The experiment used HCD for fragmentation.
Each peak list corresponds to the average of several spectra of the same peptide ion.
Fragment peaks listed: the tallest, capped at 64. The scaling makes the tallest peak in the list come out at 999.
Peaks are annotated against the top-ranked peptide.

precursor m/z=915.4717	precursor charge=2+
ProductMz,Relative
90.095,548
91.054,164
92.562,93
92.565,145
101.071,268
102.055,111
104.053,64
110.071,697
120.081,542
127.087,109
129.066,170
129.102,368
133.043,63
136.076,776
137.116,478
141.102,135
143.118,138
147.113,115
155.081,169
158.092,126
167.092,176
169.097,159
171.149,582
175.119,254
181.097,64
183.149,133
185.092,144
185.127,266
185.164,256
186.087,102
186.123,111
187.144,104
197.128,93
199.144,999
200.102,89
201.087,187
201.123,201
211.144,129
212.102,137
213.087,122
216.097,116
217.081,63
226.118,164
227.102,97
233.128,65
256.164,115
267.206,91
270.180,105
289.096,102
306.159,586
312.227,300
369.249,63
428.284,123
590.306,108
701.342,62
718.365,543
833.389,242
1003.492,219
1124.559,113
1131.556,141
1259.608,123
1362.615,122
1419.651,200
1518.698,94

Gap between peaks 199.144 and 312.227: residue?
Peak-to-peak difference 113.083; matches leucine or isoleucine (L/I), residue mass 113.084.

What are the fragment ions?
175.119 [y1], 306.159 [y2], 590.306 [y5], 718.365 [y6], 833.389 [y7], 1003.492 [y9], 1131.556 [y10], 1259.608 [y12], 1362.615 [y13], 1419.651 [y14], 1518.698 [y15], 199.144 [b2], 312.227 [b3], 158.092 [y1-NH3], 701.342 [y6-NH3], 171.149 [a2], 270.180 [int. IVG], 289.096 [int. GCGA], 369.249 [int. VIVG], 101.071 [imm Q], 104.053 [imm M]

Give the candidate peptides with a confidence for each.
VVIVGCGAQGLN(deam)QGLNMR
Assignment confidence: almost certain, 98%
Also possible: n/a

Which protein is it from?
Ketol-acid reductoisomerase (NADP(+)) (ilvC, P05793), residues 40 to 57.